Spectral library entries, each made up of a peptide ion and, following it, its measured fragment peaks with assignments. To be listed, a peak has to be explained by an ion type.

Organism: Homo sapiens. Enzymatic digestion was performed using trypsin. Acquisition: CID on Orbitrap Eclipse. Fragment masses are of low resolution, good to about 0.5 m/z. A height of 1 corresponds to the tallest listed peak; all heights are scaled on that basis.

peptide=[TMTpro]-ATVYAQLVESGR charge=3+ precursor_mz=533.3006
(232.16 0.066) <y2>
(319.20 0.189) <y3>
(394.77 0.068) <y7++>
(448.23 0.517) <y4>
(469.81 1.000) <b6++>
(526.36 0.227) <b7++>
(547.30 0.830) <y5>
(548.22 0.079) <y5 iso1>
(576.03 0.910) <b8++>
(640.37 0.210) <b9++>
(660.38 0.270) <y6>
(683.91 0.176) <b10++>
(739.46 0.228) <b4>
(788.49 0.126) <y7>
(810.50 0.078) <b5>
(938.56 0.167) <b6>
Estimated confidence: firm, 99%

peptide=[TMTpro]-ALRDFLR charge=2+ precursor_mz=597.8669
(175.15 0.030) <y1>
(435.31 0.428) <y3>
(436.24 0.015) <y3 iso1>
(533.41 0.021) <y4-NH3>
(550.39 0.071) <y4>
(589.22 1.000) <precursor-H2O++>
(645.50 0.050) <b3>
(743.48 0.039) <b4-NH3>
(760.54 0.485) <b4>
(907.63 0.017) <b5>
(992.70 0.033) <a6>
(1020.68 0.160) <b6>
(1021.58 0.033) <b6 iso1>
Estimated confidence: firm, 98%